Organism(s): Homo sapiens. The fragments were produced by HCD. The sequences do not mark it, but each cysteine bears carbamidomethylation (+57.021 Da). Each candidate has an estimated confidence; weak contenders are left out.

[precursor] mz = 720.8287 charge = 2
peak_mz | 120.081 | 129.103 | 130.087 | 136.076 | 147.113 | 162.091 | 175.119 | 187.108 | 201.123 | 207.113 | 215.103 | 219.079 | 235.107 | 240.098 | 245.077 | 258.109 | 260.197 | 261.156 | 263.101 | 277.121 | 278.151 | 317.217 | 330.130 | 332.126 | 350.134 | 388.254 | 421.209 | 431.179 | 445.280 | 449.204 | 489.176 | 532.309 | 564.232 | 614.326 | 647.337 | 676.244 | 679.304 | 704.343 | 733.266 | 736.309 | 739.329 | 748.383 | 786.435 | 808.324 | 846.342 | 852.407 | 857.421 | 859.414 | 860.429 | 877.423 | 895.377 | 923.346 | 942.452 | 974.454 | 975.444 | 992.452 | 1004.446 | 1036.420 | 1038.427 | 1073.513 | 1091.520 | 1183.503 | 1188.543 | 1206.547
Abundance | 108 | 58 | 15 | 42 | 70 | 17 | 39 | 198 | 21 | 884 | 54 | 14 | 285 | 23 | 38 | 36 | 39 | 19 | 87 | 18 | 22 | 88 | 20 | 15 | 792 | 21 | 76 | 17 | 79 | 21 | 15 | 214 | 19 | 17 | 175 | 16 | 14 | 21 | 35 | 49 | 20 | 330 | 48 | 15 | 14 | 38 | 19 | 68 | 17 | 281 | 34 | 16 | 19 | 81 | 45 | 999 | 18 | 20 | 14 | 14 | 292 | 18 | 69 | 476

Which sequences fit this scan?
SFDVDETDSGAGLK
Posterior probability: 0.99

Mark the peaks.
120.08 imm. F, 129.10 y1-H2O, 130.09 y1-NH3, 147.11 y1, 187.11 internal-DV-CO, 207.11 a2, 215.10 internal-DV, 235.11 b2, 245.08 internal-DE, 260.20 y2, 263.10 internal-FD, 317.22 y3, 330.13 internal-DVD, 332.13 b3-H2O, 350.13 b3, 388.25 y4, 421.21 a4, 445.28 y5, 449.20 b4, 532.31 y6, 564.23 b5, 647.34 y7, 748.38 y8, 859.41 y9-H2O, 877.42 y9, 992.45 y10, 1073.51 y11-H2O, 1091.52 y11, 1188.54 y12-H2O, 1206.55 y12